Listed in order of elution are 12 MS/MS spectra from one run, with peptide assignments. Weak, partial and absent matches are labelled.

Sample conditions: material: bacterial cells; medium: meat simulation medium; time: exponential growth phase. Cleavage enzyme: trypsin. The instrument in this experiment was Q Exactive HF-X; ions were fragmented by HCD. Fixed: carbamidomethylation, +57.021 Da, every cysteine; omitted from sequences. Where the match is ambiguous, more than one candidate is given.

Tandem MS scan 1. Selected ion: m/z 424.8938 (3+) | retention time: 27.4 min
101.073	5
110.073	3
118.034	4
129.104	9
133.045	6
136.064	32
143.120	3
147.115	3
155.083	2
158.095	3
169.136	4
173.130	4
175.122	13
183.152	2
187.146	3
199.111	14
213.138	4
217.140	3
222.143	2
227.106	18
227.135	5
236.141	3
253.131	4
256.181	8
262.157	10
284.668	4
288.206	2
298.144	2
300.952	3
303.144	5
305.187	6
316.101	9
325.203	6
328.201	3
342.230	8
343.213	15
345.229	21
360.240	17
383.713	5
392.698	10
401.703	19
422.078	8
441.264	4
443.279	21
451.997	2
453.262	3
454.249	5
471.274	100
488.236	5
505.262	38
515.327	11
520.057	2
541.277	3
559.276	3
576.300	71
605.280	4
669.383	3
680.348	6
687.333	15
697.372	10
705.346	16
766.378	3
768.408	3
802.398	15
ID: RVSQPEACGLR, 0.99
Fragment ions: y1 = 175.12 | y2 = 288.21 | y3 = 345.23 | y4 = 505.26 | y4++ = 253.13 | y5 = 576.30 | y6 = 705.35 | y7 = 802.40 | y7++ = 401.70 | b2 = 256.18 | b3 = 343.21 | b4 = 471.27 | b4++ = 236.14 | b5++ = 284.67 | b6 = 697.37 | b7 = 768.41 | y1-NH3 = 158.10 | y3-NH3 = 328.20 | y4-NH3 = 488.24 | y5-NH3 = 559.28 | y6-H2O = 687.33 | y7-H2O++ = 392.70 | b3-H2O = 325.20 | b4-H2O = 453.26 | b4-NH3 = 454.25 | b4-H2O++ = 227.14 | b6-NH3 = 680.35 | a4 = 443.28 | int. PE-CO = 199.11 | int. PE = 227.11 | int. PEA = 298.14 | immonium Q = 101.07 | immonium C(cam) = 133.05

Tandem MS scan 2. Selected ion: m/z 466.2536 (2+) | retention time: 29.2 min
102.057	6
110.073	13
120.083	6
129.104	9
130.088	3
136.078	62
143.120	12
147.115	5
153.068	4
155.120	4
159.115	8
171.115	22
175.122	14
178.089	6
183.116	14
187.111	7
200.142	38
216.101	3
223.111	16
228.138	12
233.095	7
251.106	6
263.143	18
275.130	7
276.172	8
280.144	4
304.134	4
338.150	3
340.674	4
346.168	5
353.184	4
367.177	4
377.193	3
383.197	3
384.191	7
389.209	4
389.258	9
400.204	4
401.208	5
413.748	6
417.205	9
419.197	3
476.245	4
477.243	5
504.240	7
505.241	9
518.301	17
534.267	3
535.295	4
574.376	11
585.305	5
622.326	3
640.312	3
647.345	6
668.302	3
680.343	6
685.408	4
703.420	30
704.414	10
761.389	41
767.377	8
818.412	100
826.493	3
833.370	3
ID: LGGGEEITR, 0.99
Fragment ions: y1 = 175.12 | y2 = 276.17 | y3 = 389.26 | y4 = 518.30 | y5 = 647.35 | y7 = 761.39 | y8 = 818.41 | b2 = 171.12 | b3 = 228.14 | a2 = 143.12 | a3 = 200.14 | immonium E = 102.06

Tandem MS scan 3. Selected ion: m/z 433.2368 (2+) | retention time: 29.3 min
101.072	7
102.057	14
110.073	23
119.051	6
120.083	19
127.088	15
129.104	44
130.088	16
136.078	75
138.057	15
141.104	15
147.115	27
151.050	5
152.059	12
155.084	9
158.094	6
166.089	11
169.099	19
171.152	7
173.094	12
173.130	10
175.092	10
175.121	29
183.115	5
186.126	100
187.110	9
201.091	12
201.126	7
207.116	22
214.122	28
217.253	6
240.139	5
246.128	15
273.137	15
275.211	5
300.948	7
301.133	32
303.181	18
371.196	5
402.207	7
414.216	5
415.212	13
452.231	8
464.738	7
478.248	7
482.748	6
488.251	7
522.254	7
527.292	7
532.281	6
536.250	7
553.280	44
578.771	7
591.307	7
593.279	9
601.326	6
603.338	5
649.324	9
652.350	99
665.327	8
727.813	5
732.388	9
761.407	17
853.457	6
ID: NVVTNYR, 0.95
Fragment ions: y1 = 175.12 | y3 = 452.23 | y4 = 553.28 | y5 = 652.35 | b2 = 214.12 | y1-NH3 = 158.09 | y4-NH3 = 536.25 | a2 = 186.13 | immonium Y = 136.08

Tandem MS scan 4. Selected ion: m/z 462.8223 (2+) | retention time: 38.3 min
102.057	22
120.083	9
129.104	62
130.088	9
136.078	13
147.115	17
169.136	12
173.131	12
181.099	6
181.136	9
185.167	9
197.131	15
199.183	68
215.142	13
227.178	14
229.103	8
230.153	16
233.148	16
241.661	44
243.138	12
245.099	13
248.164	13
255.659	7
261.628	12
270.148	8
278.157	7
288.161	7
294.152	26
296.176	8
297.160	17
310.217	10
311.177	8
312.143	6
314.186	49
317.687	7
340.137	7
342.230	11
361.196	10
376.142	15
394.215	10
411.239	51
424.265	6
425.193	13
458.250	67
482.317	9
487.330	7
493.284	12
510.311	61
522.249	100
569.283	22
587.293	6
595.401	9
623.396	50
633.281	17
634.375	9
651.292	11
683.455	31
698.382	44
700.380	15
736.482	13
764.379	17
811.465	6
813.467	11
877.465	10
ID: KLPVLQVK, 0.85
Fragment ions: y1 = 147.12 | y4 = 487.33 | y6 = 683.46 | y6++ = 342.23 | y1-NH3 = 130.09

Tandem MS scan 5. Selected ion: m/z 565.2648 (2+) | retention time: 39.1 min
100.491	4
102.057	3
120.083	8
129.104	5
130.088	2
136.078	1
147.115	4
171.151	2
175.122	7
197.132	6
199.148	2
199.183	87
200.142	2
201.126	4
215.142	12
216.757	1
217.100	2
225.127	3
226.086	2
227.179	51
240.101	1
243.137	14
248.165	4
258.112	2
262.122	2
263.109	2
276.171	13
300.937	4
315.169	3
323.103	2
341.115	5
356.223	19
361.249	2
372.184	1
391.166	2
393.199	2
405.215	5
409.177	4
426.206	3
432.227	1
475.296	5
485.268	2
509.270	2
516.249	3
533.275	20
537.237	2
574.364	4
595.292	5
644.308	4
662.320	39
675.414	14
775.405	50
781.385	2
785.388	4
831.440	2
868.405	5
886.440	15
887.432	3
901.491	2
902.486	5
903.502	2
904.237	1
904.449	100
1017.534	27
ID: FNSWYQER, 0.90
Fragment ions: y1 = 175.12 | y3 = 432.23 | y4 = 595.29 | y6 = 868.41 | b2 = 262.12 | immonium E = 102.06 | immonium F = 120.08 | immonium Y = 136.08
Looks chimeric with: ILEIEQETR (2+), giving b2 = 227.18 | y2 = 276.17 | b3 = 356.22 | y3 = 405.22 | y4 = 533.28 | y5 = 662.32 | y6 = 775.41 | y7 = 904.45 | y8 = 1017.53

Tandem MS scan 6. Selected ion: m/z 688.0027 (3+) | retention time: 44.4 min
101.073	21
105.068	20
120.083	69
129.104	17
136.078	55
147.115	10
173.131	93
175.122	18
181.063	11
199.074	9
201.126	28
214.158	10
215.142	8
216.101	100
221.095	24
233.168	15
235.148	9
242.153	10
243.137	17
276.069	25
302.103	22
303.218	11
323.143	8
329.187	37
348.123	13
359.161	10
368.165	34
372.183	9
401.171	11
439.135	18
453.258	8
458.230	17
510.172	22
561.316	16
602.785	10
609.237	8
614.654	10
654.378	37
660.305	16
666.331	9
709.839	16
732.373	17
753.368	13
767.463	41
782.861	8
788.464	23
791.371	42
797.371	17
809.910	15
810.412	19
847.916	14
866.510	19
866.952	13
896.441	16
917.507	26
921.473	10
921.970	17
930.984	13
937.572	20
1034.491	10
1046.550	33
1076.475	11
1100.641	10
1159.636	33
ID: YGFIYVDKDNDGNGTLDR, 0.90
Fragment ions: y1 = 175.12 | y7 = 732.37 | y10 = 1076.48 | y11++ = 602.79 | y12++ = 660.31 | y13++ = 709.84 | y14++ = 791.37 | y15++ = 847.92 | b2 = 221.10 | b3 = 368.17 | y14-NH3++ = 782.86 | int. DKD = 359.16 | int. VDKD = 458.23 | immonium F = 120.08 | immonium Y = 136.08
Looks chimeric with: DCYAVLGAIHTR (2+), giving b2 = 276.07 | b3 = 439.14 | b4 = 510.17 | y6 = 654.38 | y7 = 767.46 | y9 = 937.57 | y10 = 1100.64

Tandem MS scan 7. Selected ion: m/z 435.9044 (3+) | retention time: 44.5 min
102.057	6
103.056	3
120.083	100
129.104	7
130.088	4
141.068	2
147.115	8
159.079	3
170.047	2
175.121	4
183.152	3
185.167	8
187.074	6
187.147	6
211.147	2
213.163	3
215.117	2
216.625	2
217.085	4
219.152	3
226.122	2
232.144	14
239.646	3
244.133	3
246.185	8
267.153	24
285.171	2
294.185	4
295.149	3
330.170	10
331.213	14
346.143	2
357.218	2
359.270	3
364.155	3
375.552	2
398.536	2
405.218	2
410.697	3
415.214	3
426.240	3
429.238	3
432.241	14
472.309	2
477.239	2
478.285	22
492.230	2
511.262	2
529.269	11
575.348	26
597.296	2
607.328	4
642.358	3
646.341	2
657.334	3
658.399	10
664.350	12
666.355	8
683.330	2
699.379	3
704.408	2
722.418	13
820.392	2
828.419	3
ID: KDIDGLGEFVGR, 0.99
Fragment ions: y1 = 175.12 | y2 = 232.14 | y3 = 331.21 | y4 = 478.29 | y4++ = 239.65 | y5 = 607.33 | y6 = 664.35 | b2 = 244.13 | b3 = 357.22 | b5 = 529.27 | b6 = 642.36 | b7 = 699.38 | b8 = 828.42 | y2-NH3 = 215.12 | y6-H2O = 646.34 | b2-H2O = 226.12 | b5-H2O = 511.26 | int. GE-CO = 159.08 | int. GE = 187.07 | immonium E = 102.06 | immonium F = 120.08

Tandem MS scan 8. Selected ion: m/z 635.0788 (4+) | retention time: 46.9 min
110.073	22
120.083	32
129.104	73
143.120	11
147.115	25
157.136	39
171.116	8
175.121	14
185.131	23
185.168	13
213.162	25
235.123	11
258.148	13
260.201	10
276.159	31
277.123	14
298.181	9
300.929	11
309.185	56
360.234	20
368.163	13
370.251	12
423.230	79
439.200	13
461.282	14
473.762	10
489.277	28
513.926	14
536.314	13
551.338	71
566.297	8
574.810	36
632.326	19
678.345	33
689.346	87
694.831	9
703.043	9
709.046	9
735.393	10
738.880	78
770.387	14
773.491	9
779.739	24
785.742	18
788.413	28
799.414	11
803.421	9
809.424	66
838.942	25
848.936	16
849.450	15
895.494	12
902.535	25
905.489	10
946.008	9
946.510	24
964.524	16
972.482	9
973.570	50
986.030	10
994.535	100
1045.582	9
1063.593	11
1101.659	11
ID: QAVDNAEIVELPHVMVHDEVHR, 0.60
Fragment ions: y1 = 175.12 | y11++ = 678.35 | y13++ = 799.41 | y14++ = 848.94 | y14+++ = 566.30 | y15++ = 905.49 | immonium H = 110.07

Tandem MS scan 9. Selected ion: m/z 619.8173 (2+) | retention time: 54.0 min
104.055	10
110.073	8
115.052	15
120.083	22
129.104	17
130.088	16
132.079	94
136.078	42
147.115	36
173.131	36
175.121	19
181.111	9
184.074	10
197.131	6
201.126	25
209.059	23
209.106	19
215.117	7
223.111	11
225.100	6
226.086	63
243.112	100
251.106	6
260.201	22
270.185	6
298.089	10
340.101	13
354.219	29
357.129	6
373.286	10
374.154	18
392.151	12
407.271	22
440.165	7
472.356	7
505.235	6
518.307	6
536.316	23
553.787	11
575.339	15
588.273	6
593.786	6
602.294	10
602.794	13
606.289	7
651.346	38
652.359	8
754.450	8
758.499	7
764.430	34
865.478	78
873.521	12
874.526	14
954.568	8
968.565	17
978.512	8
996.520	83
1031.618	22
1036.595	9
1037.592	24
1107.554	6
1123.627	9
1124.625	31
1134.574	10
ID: NQMTLDEFLK, 0.99
Fragment ions: y1 = 147.12 | y2 = 260.20 | y3 = 407.27 | y4 = 536.32 | y5 = 651.35 | y6 = 764.43 | y7 = 865.48 | y8 = 996.52 | b2 = 243.11 | b3 = 374.15 | y1-H2O = 129.10 | y1-NH3 = 130.09 | y4-H2O = 518.31 | y8-H2O = 978.51 | y9-NH3 = 1107.55 | y9-H2O++ = 553.79 | b2-H2O = 225.10 | b2-NH3 = 226.09 | b3-NH3 = 357.13 | a2 = 215.12 | int. DEF = 392.15 | int. LDEF = 505.24 | immonium M = 104.06 | immonium F = 120.08

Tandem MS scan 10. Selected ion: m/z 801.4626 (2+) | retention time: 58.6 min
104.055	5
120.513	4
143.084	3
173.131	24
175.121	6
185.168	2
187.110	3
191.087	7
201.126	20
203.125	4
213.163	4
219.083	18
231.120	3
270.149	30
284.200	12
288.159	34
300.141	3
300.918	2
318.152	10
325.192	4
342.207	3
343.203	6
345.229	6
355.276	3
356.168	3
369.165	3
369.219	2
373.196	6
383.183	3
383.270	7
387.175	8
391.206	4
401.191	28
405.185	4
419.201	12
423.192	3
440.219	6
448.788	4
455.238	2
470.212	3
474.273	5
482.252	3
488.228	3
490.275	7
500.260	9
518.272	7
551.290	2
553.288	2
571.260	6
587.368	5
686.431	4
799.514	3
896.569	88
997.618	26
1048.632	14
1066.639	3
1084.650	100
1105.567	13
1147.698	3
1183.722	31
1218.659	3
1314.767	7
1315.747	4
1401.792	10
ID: SLSMVSTPIVLEAVR, 0.99
Fragment ions: y1 = 175.12 | y3 = 345.23 | y4 = 474.27 | y6 = 686.43 | y7 = 799.51 | y8 = 896.57 | y8++ = 448.79 | y9 = 997.62 | y10 = 1084.65 | y11 = 1183.72 | y12 = 1314.77 | y13 = 1401.79 | b2 = 201.13 | b3 = 288.16 | b4 = 419.20 | b5 = 518.27 | y10-H2O = 1066.64 | b3-H2O = 270.15 | b4-H2O = 401.19 | b5-H2O = 500.26 | a2 = 173.13 | a4 = 391.21 | a5 = 490.28 | int. IV-CO = 185.17 | int. VS = 187.11 | int. SM-CO = 191.09 | int. MV-CO = 203.13 | int. IV = 213.16 | int. SM = 219.08 | int. MV = 231.12 | int. SMV-H2O = 300.14 | int. SMV = 318.15 | int. VLE = 342.21 | int. SMVS = 405.19 | immonium M = 104.06
Looks chimeric with: GILVLPADATVGEAFK (2+), giving b3 = 284.20 | b4 = 383.27 | y5 = 551.29 | y11 = 1105.57 | y12 = 1218.66

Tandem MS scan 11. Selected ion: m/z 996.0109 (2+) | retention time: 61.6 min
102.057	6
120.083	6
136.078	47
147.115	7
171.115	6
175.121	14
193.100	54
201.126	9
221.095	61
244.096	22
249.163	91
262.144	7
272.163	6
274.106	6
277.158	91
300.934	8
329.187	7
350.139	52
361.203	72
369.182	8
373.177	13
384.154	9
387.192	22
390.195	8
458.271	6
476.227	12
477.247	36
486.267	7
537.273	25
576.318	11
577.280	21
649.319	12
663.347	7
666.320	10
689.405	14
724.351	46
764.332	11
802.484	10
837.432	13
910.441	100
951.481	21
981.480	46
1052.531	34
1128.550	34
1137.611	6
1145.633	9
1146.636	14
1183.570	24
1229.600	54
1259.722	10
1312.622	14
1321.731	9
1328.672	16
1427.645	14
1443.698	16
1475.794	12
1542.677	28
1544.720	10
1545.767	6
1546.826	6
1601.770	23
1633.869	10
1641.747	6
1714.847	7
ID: YIIGTDVTFAPFEFQDK, 0.99
Fragment ions: y1 = 147.12 | y2 = 262.14 | y4 = 537.27 | y5 = 666.32 | y7 = 910.44 | y8 = 981.48 | y9 = 1128.55 | y10 = 1229.60 | y11 = 1328.67 | y12 = 1443.70 | y14 = 1601.77 | y15 = 1714.85 | b2 = 277.16 | b6 = 663.35 | y3-NH3 = 373.18 | a2 = 249.16 | int. IG = 171.12 | int. VT = 201.13 | int. IGT = 272.16 | int. GTD = 274.11 | int. IGTD = 387.19 | int. PFEFQD = 764.33 | immonium E = 102.06 | immonium F = 120.08 | immonium Y = 136.08
Looks chimeric with: DAGLSASEIDEVILVGGSTR (2+), giving y1 = 175.12 | b3 = 244.10 | y5 = 477.25 | y6 = 576.32 | y7 = 689.41 | y8 = 802.48 | y11 = 1145.63

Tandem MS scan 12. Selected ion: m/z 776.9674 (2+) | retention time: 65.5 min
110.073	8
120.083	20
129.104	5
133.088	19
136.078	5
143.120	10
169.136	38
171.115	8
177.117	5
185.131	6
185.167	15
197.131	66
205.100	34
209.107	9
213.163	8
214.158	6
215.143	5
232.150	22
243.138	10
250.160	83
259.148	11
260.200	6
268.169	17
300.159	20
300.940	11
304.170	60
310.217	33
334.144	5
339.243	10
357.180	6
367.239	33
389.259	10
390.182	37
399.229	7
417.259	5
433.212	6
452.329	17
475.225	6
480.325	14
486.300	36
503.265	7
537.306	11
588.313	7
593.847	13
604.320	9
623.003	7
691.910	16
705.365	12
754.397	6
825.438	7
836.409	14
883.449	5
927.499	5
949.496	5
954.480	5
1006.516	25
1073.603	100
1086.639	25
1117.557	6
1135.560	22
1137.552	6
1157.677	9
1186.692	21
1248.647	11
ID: GLPVLPTEFLPELK, 0.90
Fragment ions: y2 = 260.20 | y4 = 486.30 | y9 = 1073.60 | y9++ = 537.31 | y10 = 1186.69 | y10++ = 593.85 | y12++ = 691.91 | b2 = 171.12 | b3 = 268.17 | b4 = 367.24 | b5 = 480.33 | y1-H2O = 129.10 | b3-H2O = 250.16 | a2 = 143.12 | a4 = 339.24 | a5 = 452.33 | int. LPV = 310.22 | int. PTEF = 475.23 | int. PTEFL = 588.31 | immonium F = 120.08